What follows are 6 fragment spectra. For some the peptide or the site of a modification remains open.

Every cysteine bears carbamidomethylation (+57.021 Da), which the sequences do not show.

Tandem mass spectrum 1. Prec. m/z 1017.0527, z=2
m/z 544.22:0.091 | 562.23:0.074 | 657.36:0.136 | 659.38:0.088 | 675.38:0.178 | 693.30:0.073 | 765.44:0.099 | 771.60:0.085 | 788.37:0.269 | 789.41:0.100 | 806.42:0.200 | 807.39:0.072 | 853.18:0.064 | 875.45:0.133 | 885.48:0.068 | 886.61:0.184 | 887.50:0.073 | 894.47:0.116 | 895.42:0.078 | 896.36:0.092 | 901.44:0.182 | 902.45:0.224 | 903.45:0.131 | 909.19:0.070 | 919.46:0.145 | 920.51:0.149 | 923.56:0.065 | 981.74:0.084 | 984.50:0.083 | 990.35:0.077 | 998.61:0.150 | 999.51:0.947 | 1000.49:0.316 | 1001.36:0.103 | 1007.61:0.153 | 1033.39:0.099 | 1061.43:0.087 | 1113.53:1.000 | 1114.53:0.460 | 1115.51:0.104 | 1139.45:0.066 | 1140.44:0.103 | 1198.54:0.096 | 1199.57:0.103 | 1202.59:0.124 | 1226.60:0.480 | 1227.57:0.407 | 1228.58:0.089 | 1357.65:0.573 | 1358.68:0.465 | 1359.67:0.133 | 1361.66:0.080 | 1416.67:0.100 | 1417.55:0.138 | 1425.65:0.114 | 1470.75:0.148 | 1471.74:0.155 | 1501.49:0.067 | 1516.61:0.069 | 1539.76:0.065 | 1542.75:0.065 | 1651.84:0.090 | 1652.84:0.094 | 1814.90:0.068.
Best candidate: LFTEAIMINPHSALLYAK selected as M+1 (99%)
Mods: none; Elemental formula: C95H150N22O25S; Theoretical neutral mass: 2031.0863 Da; Measured neutral mass: 2032.091 Da (M+1 peak)
Peak labels:
  1113.53 y10
  999.51 y9
  1357.65 y12
  1226.60 y11
  1358.68 y12 M+1
  1114.53 y10 M+1
  1227.57 y11 M+1
  1000.49 y9 M+1
  788.37 b7-H2O
  902.45 y8
  806.42 b7
  886.61 y16^2
  901.44 b8-H2O
  675.38 b6
  1471.74 y13 M+1
  1007.61 precursor-H2O^2
  1470.75 y13
  919.46 b8
  657.36 b6-H2O
  903.45 y8 M+1
  1425.65 b13
  789.41 b7-H2O M+1
  1033.39 b9
  765.44 y7
  544.22 b5-H2O
  1651.84 b15
  771.60 y14^2
  562.23 b5
  807.39 b7 M+1
  885.48 y8-NH3
  1814.90 b16

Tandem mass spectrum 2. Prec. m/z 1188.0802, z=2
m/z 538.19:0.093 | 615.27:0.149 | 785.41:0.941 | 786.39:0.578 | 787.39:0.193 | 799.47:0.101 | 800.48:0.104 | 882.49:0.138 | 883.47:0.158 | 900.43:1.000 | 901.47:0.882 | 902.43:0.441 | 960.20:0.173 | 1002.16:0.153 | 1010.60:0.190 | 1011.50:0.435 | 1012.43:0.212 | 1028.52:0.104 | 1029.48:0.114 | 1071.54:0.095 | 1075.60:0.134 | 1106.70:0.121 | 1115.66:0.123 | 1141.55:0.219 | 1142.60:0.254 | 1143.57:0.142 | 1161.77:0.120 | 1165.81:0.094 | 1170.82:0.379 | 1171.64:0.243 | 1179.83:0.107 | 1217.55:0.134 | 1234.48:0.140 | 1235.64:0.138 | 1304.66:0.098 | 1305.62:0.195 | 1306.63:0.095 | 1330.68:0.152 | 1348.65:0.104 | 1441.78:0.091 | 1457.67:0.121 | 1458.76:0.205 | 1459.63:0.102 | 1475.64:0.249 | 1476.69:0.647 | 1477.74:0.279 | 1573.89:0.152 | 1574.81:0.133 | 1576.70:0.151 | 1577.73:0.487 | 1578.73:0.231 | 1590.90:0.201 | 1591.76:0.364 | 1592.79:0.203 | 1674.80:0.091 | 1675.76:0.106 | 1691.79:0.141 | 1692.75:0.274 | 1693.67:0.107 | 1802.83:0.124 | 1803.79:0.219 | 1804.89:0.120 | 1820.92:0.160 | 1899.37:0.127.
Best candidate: LLETVQDTGNYLQN[+0.9840]GLHEMAK (95%)
Mods: deamidation on N14; Elemental formula: C102H163N27O36S; Theoretical neutral mass: 2374.1475 Da; Measured neutral mass: 2374.146 Da
Peak labels:
  900.43 y8 or b8
  785.41 y7
  786.39 y7 M+1
  1475.64 y13
  1141.55 y10
  1010.60 y18^2
  960.20 y17^2
  883.47 b8-NH3
  1330.68 b12-NH3
  1576.70 y14
  615.27 y5
  1691.79 y15
  1234.48 b11
  882.49 b8-H2O or y8-H2O
  1217.55 b11-NH3
  1802.83 y16-NH3
  1457.67 b13-H2O or y13-H2O
  1028.52 y9
  799.47 b7
  1304.66 y11
  1071.54 b10

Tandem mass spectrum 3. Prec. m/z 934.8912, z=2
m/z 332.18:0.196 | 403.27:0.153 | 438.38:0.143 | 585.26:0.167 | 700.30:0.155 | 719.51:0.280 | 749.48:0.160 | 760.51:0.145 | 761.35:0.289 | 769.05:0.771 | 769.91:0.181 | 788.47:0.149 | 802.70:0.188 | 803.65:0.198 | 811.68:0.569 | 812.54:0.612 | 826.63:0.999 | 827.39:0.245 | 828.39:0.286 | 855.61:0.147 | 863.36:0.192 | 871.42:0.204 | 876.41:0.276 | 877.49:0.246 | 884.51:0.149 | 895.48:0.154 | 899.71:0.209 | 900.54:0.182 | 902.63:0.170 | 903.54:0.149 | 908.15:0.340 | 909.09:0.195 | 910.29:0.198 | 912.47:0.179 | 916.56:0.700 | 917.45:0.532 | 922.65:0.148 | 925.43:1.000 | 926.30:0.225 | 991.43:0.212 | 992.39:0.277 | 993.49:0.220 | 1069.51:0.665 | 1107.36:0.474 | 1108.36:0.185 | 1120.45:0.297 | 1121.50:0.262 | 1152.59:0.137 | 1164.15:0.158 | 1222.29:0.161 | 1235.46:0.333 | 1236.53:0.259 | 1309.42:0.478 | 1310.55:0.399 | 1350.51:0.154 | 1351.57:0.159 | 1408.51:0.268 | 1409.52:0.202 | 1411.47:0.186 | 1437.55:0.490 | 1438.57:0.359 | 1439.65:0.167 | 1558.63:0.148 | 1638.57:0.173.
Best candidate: not identified
Measured neutral mass: 1867.768 Da

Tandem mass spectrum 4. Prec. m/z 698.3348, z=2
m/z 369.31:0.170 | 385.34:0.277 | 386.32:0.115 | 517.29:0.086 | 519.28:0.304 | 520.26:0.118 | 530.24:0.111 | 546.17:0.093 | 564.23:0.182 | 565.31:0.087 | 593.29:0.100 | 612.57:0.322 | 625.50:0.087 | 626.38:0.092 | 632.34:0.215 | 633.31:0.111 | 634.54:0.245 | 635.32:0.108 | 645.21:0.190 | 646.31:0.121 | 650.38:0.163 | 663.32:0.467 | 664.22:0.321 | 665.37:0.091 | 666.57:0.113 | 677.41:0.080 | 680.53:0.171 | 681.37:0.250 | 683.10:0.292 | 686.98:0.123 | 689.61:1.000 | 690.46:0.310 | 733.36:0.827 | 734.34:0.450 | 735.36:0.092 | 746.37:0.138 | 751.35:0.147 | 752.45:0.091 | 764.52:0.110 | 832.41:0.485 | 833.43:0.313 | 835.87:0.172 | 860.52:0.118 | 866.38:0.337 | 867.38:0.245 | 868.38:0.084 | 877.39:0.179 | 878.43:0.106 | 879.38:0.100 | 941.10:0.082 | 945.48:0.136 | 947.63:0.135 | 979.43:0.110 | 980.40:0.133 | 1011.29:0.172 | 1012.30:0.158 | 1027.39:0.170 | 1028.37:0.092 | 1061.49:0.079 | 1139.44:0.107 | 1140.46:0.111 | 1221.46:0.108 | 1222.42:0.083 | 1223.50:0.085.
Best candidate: TAYDLVTDENVR (90%)
Mods: none; Elemental formula: C59H94N16O23; Theoretical neutral mass: 1394.6678 Da; Measured neutral mass: 1394.655 Da
Peak labels:
  689.61 precursor-H2O^2
  733.36 y6
  832.41 y7
  663.32 b6
  734.34 y6 M+1
  612.57 y10^2
  833.43 y7 M+1
  632.34 y5
  564.23 b5
  746.37 b7-H2O
  945.48 y8
  633.31 y5 M+1
  764.52 b7
  546.17 b5-H2O
  565.31 b5 M+1
  517.29 y4
  1223.50 y10

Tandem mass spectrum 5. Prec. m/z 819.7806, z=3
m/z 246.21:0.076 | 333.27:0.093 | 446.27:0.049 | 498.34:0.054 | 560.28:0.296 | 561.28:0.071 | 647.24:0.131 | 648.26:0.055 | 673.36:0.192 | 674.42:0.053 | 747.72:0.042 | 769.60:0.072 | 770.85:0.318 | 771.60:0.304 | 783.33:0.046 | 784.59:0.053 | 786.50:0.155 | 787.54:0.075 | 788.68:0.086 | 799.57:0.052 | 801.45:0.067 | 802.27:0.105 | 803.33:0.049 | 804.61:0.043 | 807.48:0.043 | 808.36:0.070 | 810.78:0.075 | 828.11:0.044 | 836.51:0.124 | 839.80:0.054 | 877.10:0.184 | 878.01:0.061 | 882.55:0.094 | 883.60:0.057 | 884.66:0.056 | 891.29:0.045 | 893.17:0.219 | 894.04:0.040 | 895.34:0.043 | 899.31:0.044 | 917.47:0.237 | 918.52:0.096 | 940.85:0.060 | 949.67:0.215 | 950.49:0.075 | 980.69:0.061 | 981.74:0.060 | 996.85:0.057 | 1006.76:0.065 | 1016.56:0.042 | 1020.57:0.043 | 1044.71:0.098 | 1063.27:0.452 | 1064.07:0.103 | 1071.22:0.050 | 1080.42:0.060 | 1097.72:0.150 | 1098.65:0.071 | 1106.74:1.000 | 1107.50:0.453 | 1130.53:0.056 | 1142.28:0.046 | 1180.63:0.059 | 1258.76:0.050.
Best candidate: ANIAQN[+0.9840]GLVQGLFNVMLLNISAR (90%)
Mods: deamidation on N6; Elemental formula: C108H181N31O32S; Theoretical neutral mass: 2456.3210 Da; Measured neutral mass: 2456.320 Da
Peak labels:
  1106.74 b21^2
  1063.27 b20^2
  770.85 b15^2
  560.28 y5
  917.47 y8
  893.17 b17^2
  949.67 b18^2
  673.36 y6
  786.50 y7
  1097.72 b21-H2O^2
  836.51 b16^2
  1044.71 y19^2
  918.52 y8 M+1
  882.55 b9
  333.27 y3
  788.68 y14^2
  246.21 y2
  787.54 y7 M+1
  561.28 y5 M+1
  1006.76 b19^2
  980.69 y18^2
  1180.63 b12
  883.60 b9 M+1
  1130.53 y10
  498.34 b5
  674.42 y6 M+1
  446.27 y4
  783.33 b8
  1142.28 b22^2
  1016.56 y9

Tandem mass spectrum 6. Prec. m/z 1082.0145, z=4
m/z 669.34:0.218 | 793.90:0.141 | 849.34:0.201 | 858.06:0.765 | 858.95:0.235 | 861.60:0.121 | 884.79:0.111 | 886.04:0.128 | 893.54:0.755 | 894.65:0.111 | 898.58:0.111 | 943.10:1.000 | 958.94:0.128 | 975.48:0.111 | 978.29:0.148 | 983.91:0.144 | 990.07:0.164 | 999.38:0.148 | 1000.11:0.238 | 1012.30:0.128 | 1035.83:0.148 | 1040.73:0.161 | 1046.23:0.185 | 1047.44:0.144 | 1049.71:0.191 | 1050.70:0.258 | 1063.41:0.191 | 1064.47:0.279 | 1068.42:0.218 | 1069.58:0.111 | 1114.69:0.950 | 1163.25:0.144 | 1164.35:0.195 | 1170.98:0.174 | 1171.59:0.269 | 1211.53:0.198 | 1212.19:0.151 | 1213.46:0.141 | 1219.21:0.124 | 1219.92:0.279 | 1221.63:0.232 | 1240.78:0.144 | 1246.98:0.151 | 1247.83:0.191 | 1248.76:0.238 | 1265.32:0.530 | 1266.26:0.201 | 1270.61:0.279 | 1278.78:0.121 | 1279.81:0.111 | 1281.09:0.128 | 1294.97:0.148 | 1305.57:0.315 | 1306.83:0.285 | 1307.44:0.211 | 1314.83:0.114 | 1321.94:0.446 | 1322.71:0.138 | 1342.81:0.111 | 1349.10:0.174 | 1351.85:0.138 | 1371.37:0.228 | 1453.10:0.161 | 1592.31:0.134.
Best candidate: DYQYVMDNLFMYVISTLETLVAEDYM[+15.9949]IVYFHGATPR selected as M+1 (95%)
Mods: oxidation on M26; Elemental formula: C199H291N43O59S3; Theoretical neutral mass: 4323.0254 Da; Measured neutral mass: 4324.029 Da (M+1 peak)
Peak labels:
  943.10 y16^2
  1114.69 y19^2
  858.06 y14^2
  893.54 y15^2
  1265.32 y22^2
  1321.94 y23^2
  1305.57 b22^2
  1221.63 y21^2
  1371.37 y24^2
  669.34 b5
  1164.35 b19^2
  1170.98 y20^2
  1453.10 y25^2

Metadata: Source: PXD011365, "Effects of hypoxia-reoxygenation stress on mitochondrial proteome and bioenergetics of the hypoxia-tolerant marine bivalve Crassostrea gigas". The sample under study is from Magallana gigas. Recorded for this sample: material: gill mitochondria; extract: phosphoprotein-enriched mitochondrial proteins. The proteins underwent trypsin digestion. Low-resolution MS/MS; allow 0.5 m/z on fragment masses.